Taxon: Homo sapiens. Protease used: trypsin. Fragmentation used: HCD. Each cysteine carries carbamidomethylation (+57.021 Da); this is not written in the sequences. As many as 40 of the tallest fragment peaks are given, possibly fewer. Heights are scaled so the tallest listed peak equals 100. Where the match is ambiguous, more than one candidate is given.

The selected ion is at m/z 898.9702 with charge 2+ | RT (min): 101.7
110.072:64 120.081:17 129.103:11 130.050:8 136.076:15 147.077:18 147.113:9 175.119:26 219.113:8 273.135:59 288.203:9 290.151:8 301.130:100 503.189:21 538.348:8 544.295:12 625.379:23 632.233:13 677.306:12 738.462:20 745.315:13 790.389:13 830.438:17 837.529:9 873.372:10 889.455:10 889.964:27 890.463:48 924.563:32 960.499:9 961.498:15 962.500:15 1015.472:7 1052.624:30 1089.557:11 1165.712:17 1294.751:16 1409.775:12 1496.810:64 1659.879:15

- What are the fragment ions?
  175.119 (y1), 288.203 (y2), 538.348 (y4), 625.379 (y5), 738.462 (y6), 837.529 (y7), 924.563 (y8), 1052.624 (y9), 1165.712 (y10), 1294.751 (y11), 1409.775 (y12), 1496.810 (y13), 1659.879 (y14), 830.438 (y14^2), 301.130 (b2), 503.189 (b4), 632.233 (b5), 745.315 (b6), 873.372 (b7), 273.135 (a2), 889.964 (precursor-H2O^2), 890.463 (precursor-NH3^2), 110.072 (imm H), 136.076 (imm Y)

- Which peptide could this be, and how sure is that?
  HYSDELQSVISHLLR (0.99)

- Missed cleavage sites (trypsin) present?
  No site was missed.

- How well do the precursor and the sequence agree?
  Calc. m/z 898.9681, error +2.3 ppm.